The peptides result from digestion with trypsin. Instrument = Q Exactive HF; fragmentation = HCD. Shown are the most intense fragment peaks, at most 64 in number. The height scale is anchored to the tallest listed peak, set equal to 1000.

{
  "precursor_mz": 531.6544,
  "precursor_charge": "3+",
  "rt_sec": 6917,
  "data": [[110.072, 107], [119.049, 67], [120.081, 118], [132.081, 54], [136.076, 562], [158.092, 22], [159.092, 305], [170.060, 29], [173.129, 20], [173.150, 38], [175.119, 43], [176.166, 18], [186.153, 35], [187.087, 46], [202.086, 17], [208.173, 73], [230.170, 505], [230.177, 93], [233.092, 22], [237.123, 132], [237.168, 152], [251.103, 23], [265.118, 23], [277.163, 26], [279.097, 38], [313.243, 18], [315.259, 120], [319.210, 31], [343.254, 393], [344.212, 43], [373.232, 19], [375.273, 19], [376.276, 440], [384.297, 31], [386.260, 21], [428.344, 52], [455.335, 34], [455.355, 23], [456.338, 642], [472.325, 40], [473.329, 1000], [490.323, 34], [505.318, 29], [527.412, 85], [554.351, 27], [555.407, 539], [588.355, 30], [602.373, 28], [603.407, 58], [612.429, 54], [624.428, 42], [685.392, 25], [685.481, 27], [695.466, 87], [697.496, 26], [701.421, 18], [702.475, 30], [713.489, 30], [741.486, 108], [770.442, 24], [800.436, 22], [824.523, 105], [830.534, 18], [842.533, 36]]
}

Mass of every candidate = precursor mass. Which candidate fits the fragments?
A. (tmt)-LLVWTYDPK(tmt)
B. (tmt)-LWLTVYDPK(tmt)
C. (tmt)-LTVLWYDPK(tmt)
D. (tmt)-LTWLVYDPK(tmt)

It's A: (tmt)-LLVWTYDPK(tmt).

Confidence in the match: very strong
Identified fragments: y1 = 376.276, y2 = 473.329, y2^2 = 237.168, y3 = 588.355, b1 = 343.254, b2 = 456.338, b3 = 555.407, b4 = 741.486, b5 = 842.533, b5-H2O = 824.523, a1 = 315.259, a2 = 428.344, a3 = 527.412, a4 = 713.489, internal TY-CO = 237.123, internal YD-CO = 251.103, internal TY = 265.118, internal YD = 279.097, imm. Y = 136.076, imm. W = 159.092, cleaved tag = 230.170